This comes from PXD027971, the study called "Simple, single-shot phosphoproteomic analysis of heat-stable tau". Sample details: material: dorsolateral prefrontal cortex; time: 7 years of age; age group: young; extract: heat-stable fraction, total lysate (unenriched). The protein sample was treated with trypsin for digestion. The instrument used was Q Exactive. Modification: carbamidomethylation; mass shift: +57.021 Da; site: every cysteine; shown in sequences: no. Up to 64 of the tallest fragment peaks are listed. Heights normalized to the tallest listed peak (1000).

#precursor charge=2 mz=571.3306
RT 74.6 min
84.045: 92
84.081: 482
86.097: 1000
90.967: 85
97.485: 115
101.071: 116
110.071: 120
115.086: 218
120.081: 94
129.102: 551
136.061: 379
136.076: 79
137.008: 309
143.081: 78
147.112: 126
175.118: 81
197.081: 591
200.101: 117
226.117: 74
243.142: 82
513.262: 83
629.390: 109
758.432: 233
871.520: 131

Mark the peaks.
y1 (147.11), y6 (629.39), y7 (758.43), y8 (871.52), b2 (143.08), b3 (200.10), b6 (513.26), y1-H2O (129.10), a2 (115.09), immonium E-H2O (84.05), immonium K-NH3 (84.08), immonium L/I (86.10), immonium Q (101.07)

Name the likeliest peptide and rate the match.
AAGALEAQALVK, probability 99%

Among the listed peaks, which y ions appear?
y1, y6, y7 and y8.

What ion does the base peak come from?
Ion immonium L/I is the peak at m/z 86.097: the immonium ion of leucine or isoleucine.